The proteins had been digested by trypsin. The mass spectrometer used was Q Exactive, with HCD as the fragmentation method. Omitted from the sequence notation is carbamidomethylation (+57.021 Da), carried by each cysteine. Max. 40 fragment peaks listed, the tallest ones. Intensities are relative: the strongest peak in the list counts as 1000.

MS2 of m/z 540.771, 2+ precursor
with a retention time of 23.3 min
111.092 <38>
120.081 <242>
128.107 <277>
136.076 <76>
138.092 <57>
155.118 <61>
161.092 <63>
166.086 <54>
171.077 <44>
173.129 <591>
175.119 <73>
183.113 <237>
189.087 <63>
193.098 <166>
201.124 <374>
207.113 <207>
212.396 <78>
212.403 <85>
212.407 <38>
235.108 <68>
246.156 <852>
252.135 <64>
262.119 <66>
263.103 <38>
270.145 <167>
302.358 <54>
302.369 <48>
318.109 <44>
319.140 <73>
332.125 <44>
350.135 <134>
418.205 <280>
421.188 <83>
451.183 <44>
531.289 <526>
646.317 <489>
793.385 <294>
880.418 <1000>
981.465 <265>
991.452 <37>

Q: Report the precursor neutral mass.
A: Multiplying (m/z − 1.00728) by 2 gives a neutral mass of 1079.527 Da.

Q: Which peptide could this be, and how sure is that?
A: VTSFDIGDAR
Conf.: 0.99
Close rivals: none found

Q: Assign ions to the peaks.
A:
| m/z | ion |
|---|---|
| 880.42 | y8 |
| 246.16 | y2 |
| 173.13 | a2 |
| 531.29 | y5 |
| 646.32 | y6 |
| 201.12 | b2 |
| 793.39 | y7 |
| 418.21 | y4 |
| 981.47 | y9 |
| 120.08 | imm. F |
| 183.11 | b2-H2O |
| 207.11 | internal SF-CO |
| 270.15 | b3-H2O |
| 350.14 | internal SFD |
| 175.12 | y1 |
| 235.11 | internal SF |
| 189.09 | internal TS |
| 161.09 | internal TS-CO |
| 332.13 | internal SFD-H2O |
| 451.18 | internal TSFD |
| 171.08 | internal TS-H2O |
| 263.10 | internal FD |

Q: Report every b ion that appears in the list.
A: b2.